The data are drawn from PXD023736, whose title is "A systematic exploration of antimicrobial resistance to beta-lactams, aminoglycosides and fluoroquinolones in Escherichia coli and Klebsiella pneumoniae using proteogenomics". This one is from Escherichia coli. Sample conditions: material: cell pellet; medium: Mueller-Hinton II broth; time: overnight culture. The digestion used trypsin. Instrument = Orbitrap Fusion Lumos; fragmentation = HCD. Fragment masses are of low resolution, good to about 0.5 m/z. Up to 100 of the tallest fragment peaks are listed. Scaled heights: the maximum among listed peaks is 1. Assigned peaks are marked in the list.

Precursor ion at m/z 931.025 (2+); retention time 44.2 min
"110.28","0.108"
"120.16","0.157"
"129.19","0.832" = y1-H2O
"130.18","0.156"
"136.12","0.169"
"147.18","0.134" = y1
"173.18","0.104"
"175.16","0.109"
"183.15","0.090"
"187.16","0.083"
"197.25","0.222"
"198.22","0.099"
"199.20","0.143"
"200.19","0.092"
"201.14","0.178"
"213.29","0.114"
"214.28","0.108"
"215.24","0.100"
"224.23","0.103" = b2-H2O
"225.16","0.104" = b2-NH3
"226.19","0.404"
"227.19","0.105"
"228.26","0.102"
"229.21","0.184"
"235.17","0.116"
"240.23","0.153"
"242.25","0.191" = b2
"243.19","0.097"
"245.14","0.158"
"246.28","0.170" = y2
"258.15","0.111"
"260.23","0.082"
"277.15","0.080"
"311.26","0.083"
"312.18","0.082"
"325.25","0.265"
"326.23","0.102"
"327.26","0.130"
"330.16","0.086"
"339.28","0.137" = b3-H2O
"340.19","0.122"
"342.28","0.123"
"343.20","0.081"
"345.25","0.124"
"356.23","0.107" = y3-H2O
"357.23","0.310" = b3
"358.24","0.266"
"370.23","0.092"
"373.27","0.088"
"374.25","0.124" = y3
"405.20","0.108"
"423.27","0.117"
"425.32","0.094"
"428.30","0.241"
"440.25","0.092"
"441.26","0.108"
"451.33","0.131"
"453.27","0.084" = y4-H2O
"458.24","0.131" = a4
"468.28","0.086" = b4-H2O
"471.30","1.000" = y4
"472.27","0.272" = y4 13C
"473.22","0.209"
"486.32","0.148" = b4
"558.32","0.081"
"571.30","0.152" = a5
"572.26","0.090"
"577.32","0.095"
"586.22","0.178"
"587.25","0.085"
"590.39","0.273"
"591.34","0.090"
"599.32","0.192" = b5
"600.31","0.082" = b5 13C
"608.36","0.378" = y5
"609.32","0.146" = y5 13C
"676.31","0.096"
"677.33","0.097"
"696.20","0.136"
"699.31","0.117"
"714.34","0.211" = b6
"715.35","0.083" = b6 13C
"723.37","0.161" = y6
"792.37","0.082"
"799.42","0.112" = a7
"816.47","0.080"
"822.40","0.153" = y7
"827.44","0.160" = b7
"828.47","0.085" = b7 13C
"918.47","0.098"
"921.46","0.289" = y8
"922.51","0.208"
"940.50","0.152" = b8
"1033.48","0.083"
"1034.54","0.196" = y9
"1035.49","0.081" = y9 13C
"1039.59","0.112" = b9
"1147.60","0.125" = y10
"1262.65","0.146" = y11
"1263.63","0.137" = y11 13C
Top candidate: KLDELDLIVVDHPQVK (99%)
Modifications: none; Calculated mass: 1860.0357 Da; Intensity explained: 46%; Protein: Putative glucose-6-phosphate 1-epimerase (yeaD, P39173); Organism: Escherichia coli; Neutral mass: 1860.035 Da; Order not fixed by the main ion series: K1-L2